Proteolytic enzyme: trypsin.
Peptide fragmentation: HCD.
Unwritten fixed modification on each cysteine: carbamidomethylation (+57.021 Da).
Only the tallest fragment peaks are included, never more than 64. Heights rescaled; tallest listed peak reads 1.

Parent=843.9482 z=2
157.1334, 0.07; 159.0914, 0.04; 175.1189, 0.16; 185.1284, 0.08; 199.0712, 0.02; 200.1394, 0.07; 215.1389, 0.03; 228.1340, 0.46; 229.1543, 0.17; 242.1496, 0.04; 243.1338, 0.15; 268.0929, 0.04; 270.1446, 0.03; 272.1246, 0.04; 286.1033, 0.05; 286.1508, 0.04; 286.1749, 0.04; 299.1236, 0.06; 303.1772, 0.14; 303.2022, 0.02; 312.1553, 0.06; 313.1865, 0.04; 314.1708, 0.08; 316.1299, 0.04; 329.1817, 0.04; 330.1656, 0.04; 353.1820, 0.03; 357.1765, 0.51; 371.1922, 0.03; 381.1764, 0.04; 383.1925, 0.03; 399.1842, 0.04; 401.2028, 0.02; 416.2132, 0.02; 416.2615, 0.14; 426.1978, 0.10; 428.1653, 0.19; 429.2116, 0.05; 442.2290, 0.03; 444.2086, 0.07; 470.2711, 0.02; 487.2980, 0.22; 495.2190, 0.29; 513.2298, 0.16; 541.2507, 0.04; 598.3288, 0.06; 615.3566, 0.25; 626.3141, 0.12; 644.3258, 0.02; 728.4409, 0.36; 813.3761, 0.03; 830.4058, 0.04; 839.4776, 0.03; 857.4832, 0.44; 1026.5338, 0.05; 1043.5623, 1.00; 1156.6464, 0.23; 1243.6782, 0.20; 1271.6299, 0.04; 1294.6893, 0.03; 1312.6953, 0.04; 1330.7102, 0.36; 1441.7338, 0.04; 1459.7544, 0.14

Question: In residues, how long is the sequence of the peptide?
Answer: 14 residues.

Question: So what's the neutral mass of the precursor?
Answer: Mass (neutral) 1685.882 Da, computed as (m/z − 1.00728) × 2.

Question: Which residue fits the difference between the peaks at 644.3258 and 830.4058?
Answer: Spacing 186.0800 -> tryptophan (W), residue mass 186.0793.

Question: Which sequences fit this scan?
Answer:
1. [Carbamyl]-ALESSLWELQALQR (99%)

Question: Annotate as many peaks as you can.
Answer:
internal-AL-CO	157.13
imm(W)	159.09
y1+	175.12
internal-AL	185.13
a2+	200.14
internal-LE-CO	215.14
b2+	228.13
internal-LQ	242.15
internal-LE	243.13
y2-NH3+	286.15
y2+	303.18
internal-LES-H2O	312.16
internal-LQA	313.19
internal-WE	316.13
a3+	329.18
internal-LES	330.17
internal-ELQ-H2O	353.18
b3+	357.18
internal-ELQ	371.19
a4+	416.21
y3+	416.26
b4-H2O+	426.20
internal-LWE	429.21
internal-ELQA	442.23
b4+	444.21
y4-NH3+	470.27
y4+	487.30
b5-H2O+	513.23
y5-NH3+	598.33
y5+	615.36
b6-H2O+	626.31
b6+	644.33
y6+	728.44
b7+	830.41
y7-H2O+	839.48
y7+	857.48
y8-NH3+	1026.53
y8+	1043.56
y9+	1156.65
y10+	1243.68
b11+	1271.63
y11-H2O+	1312.70
y11+	1330.71
y12-H2O+	1441.73
y12+	1459.75

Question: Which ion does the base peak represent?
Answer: m/z 1043.5623 = y8+; the last 8 residues (WELQALQR), charge 1+.

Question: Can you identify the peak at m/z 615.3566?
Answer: The peak at m/z 615.3566 is the ion y5+, which here means the last 5 residues (QALQR), charge 1+.

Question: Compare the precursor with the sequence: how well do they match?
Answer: Theory gives m/z 843.9441; the error is then +4.8 ppm.

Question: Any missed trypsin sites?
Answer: There are none.